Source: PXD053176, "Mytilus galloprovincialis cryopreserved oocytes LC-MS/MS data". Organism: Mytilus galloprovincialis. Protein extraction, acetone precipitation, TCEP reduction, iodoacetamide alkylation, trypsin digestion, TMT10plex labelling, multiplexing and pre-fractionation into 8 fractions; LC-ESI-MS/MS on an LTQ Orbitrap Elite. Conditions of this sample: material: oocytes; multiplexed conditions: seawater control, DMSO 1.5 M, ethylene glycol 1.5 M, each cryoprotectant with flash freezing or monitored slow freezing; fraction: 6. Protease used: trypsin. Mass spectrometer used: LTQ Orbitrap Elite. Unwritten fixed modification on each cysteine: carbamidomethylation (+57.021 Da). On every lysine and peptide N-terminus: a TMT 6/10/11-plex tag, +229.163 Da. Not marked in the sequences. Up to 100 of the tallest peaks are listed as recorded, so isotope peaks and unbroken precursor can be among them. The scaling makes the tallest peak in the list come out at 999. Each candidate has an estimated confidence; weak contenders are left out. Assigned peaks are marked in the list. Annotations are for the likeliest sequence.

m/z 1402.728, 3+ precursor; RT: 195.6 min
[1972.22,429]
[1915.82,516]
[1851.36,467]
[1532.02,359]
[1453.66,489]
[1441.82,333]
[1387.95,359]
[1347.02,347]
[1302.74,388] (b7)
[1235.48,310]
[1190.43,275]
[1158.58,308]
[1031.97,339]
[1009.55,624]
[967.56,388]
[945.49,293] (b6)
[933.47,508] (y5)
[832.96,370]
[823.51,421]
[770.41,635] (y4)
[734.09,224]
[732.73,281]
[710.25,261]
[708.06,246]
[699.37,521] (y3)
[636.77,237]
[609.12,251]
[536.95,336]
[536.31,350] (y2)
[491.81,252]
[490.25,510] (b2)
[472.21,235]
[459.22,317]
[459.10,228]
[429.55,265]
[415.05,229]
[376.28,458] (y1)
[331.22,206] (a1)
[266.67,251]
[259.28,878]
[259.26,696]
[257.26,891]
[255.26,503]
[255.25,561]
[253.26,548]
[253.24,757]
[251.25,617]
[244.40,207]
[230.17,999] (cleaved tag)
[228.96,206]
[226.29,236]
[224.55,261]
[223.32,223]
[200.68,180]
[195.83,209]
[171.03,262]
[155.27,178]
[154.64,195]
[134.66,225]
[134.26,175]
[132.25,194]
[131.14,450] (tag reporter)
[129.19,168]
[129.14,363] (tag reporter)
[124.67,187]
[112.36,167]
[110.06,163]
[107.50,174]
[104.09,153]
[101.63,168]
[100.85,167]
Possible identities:
1) EMLNEVKPLISSEDNEEAMLGVSSLVYAYCK (90%)
Mods: only the fixed ones
Elemental formula: C176[13C]12H304N39[15N]3O59S3
Calculated mass: 4205.1555 Da
Protein: Vitellogenin domain-containing protein (MGAL_10B076141, A0A8B6HLJ4)
Taxon: Mytilus galloprovincialis
Order not fixed by the main ion series: E1-M2, L3-V6, P8-V26